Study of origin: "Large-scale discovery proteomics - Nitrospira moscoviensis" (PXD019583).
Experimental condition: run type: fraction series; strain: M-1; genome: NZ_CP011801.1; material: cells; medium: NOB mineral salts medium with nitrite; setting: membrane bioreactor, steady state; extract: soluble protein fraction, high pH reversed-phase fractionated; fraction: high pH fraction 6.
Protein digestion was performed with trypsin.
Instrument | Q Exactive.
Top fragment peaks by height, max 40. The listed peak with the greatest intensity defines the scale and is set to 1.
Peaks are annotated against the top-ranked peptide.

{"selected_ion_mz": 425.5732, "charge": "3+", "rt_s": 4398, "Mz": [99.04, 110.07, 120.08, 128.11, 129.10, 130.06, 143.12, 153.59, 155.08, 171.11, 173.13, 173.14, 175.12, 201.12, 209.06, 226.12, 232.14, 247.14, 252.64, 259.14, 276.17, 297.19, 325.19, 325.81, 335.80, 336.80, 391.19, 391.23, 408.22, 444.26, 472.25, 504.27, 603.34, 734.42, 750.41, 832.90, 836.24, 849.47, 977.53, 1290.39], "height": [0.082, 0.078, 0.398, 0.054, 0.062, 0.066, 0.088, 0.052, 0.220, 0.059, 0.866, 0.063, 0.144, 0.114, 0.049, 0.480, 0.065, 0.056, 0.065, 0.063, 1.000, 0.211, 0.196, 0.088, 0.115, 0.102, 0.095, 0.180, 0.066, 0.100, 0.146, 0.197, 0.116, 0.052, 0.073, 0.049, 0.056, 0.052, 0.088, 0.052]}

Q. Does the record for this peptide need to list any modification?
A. No modifications to list.

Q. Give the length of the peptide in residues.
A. The peptide has 12 residues.

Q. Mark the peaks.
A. 175.12 y1+ +R; 276.17 y2+ +T; 391.19 y3+ +D; 504.27 y4+ +L; 252.64 y4++; 603.34 y5+ +V; 750.41 y6+ +F; 977.53 y9+ +GAV; 201.12 b2+ +SL; 259.14 y2-NH3+; 408.22 b5-H2O+; 173.13 a2+; 143.12 internal-AV-CO; 155.08 internal-PG; 171.11 internal-AV; 226.12 internal-PGA; 247.14 internal-VF; 325.19 internal-PGAV; 472.25 internal-PGAVF; 120.08 imm F

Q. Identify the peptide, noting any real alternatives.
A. SLPGAVFVLDTR, confident